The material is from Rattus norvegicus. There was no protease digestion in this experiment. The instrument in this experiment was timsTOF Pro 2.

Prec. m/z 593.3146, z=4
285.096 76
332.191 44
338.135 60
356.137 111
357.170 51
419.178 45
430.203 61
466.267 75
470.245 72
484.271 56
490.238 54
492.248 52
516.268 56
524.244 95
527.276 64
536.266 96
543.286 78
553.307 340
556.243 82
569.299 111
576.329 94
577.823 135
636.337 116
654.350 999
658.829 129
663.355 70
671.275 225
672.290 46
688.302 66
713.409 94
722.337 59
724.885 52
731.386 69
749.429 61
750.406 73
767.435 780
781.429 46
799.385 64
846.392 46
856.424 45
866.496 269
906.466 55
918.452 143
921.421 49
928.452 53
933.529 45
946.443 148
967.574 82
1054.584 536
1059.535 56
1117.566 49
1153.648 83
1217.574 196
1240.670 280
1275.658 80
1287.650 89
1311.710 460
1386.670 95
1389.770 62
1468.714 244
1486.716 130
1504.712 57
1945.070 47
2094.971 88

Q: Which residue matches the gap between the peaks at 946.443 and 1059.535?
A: Difference 113.092, in line with leucine or isoleucine (L/I) (residue mass 113.084).

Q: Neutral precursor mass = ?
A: Computed: 2369.229 Da. Method: (m/z − 1.00728) × 4.

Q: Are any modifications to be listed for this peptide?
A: Yes, it is modified: oxidation on M1.

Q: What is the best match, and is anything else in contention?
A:
  M[+15.9949]HASLDKFLASVSTVLTSKYR	near certain

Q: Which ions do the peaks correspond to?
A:
466.267  y(3)
553.307  y(4)
654.350  y(5)
767.435  y(6)
866.496  y(7)
967.574  y(8)
484.271  y(8)(2+)
1054.584  y(9)
1153.648  y(10)
1240.670  y(11)
1311.710  y(12)
285.096  b(2)
356.137  b(3)
556.243  b(5)
671.275  b(6)
799.385  b(7)
946.443  b(8)
1059.535  b(9)
1217.574  b(11)
658.829  b(12)(2+)
1504.712  b(14)
536.266  y(4)-NH3
636.337  y(5)-H2O
749.429  y(6)-H2O
750.406  y(6)-NH3
338.135  b(3)-H2O
492.248  b(5)-CH4SO
928.452  b(8)-H2O
1386.670  b(13)-NH3
1486.716  b(14)-H2O
918.452  a(8)
332.191  int(FLA)
672.290  b(6) iso1

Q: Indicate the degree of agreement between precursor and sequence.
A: Computed m/z 593.3176, giving -5.1 ppm error.

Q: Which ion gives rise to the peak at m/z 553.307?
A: That's y(4) at m/z 553.307, in other words the last 4 residues (SKYR), charge 1+.

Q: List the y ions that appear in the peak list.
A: y3, y4, y5, y6, y7, y8, y9, y10, y11 and y12.

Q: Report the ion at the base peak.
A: The peak at m/z 654.350 is the ion y(5), which here means the last 5 residues (TSKYR), charge 1+.